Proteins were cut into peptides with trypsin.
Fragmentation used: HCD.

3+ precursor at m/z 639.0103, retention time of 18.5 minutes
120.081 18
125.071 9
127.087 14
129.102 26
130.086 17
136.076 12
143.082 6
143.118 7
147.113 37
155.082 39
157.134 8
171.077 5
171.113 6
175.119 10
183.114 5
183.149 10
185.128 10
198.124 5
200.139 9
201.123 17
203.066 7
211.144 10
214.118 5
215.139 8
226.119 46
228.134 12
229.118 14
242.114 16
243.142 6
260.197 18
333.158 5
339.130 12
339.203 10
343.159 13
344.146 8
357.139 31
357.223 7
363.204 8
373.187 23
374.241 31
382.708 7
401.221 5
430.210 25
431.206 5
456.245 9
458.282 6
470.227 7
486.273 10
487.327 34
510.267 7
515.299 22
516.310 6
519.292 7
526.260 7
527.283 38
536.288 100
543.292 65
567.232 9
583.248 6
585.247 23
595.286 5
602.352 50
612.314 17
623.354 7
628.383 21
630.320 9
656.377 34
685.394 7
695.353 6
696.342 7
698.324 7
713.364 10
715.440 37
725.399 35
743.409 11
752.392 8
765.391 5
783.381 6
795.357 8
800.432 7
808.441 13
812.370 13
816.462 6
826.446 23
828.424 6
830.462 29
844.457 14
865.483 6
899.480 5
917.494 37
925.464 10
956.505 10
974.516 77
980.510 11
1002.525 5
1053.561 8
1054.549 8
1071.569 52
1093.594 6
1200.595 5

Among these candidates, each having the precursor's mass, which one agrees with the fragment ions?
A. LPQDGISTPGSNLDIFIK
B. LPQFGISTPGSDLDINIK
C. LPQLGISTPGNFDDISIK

B, which is LPQFGISTPGSDLDINIK. Tally of matched b and y ions: 4 for A, 19 for B and 4 for C.

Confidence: 99%
Labelled peaks:
imm F: 120.081
int. PG-CO: 127.087
y(1)-H2O: 129.102
y(1)-NH3: 130.086
int. GI-CO: 143.118
y(1): 147.113
int. PG: 155.082
int. GI: 171.113
int. IS-H2O: 183.114
a(2): 183.149
int. PQ-CO: 198.124
int. IN-CO: 200.139
int. IS: 201.123
int. SD: 203.066
b(2): 211.144
int. PQ: 226.119
int. IN: 228.134
int. DL: 229.118
int. PGS: 242.114
y(2): 260.197
int. QFG: 333.158
b(3): 339.203
int. DIN: 343.159
int. DLD: 344.146
int. PGSD: 357.139
int. PQF: 373.187
y(3): 374.241
int. PQFG: 430.210
int. LDIN: 456.245
int. PGSDL: 470.227
b(4): 486.273
y(4): 487.327
a(5): 515.299
y(10)-H2O++: 527.283
y(10)++: 536.288
b(5): 543.292
y(5): 602.352
a(6): 628.383
int. PQFGIS: 630.320
b(6): 656.377
y(6): 715.440
b(7)-H2O: 725.399
b(7): 743.409
a(8): 816.462
b(8)-H2O: 826.446
y(7): 830.462
b(8): 844.457
y(8)-H2O: 899.480
y(8): 917.494
y(9)-H2O: 956.505
y(9): 974.516
y(10)-H2O: 1053.561
y(10)-NH3: 1054.549
y(10): 1071.569
b(12): 1200.595
Apparently also in the isolation window: LALDIEIATYR [z=2] - y(1) 175.119, b(2) 185.128, y(4) 510.267, y(5) 623.354, y(6) 752.392, y(7) 865.483, y(8) 980.510, y(9) 1093.594